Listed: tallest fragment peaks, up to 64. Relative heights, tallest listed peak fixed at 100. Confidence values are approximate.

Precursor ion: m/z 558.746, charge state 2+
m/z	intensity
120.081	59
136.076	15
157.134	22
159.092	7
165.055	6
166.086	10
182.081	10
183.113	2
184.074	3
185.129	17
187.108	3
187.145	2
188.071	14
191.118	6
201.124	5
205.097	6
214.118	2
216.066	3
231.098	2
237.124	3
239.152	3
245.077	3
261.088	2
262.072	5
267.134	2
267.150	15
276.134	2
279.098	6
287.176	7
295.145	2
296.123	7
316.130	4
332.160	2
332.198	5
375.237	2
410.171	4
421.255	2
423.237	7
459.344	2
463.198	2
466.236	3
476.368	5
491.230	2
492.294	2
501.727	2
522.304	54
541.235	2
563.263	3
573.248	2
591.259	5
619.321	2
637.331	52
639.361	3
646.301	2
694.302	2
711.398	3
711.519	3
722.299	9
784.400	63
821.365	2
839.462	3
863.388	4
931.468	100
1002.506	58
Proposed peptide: WEFGAMVNY
Assignment confidence: 99%
Elemental formula: C53H69N11O14S
Monoisotopic mass: 1115.4746 Da
Explained intensity: 20%
Backbone bonds with an ion: 6 of 8
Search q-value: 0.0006
Source protein: Monoacylglycerol lipase ABHD2 (ABHD2, P08910)
Taxon: Homo sapiens
Neutral mass: 1115.477 Da
Order not fixed by the main ion series: W1-E2, G4-A5
Ions assigned: 120.081 Imm-F, 136.076 Imm-Y, 159.092 Imm-W, 182.081 y(1), 279.098 y(2)-NH3, 296.123 y(2), 316.130 b(2), 463.198 b(3), 563.263 a(5), 573.248 b(5)-H2O, 591.259 b(5), 694.302 a(6), 722.299 b(6), 821.365 b(7)
Another precursor seems to contribute: IAFFDVRTF/2 at m/z 558.30, with 166.086 y(1), 185.129 b(2), 267.134 y(2), 332.198 b(3), 423.237 y(3), 522.304 y(4), 637.331 y(5), 784.400 y(6), 931.468 y(7), 1002.506 y(8)

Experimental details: Sample species: Homo sapiens. Enzyme: none (no digestion step). The instrument was Orbitrap Ascend.